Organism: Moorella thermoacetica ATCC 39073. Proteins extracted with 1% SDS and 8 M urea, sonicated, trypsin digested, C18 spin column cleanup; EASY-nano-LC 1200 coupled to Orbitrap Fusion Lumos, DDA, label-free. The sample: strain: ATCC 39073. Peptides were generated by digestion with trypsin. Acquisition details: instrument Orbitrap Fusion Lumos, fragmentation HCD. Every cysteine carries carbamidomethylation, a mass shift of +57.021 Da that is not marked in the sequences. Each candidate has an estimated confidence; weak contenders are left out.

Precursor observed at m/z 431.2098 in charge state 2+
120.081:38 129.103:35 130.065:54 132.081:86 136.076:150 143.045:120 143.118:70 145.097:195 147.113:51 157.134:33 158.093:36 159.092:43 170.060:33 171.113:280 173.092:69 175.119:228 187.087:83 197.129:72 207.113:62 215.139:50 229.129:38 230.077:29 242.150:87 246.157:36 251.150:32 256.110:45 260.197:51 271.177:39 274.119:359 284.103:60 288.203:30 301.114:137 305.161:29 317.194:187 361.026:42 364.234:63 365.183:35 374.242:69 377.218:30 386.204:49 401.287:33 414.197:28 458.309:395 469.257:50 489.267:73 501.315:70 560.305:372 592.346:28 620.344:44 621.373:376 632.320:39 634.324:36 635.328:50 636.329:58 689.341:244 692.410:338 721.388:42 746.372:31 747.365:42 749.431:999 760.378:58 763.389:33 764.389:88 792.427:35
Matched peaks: 129.103 = y1-H2O, 147.113 = y1, 159.092 = imm. W, 260.197 = y2, 274.119 = a2, 284.103 = b2-H2O, 365.183 = y6-NH3++, 374.242 = y3, 489.267 = y4, 560.305 = y5
Putative peptide: DWADNLK - confident
PTMs: none | Bond coverage: 5 of 6 | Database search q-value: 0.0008
Likely interfering peptide: LGAYGLIR (2+, m/z 431.76): 171.113 = b2, 175.119 = y1, 242.150 = b3, 288.203 = y2, 401.287 = y3, 458.309 = y4, 621.373 = y5, 692.410 = y6, 749.431 = y7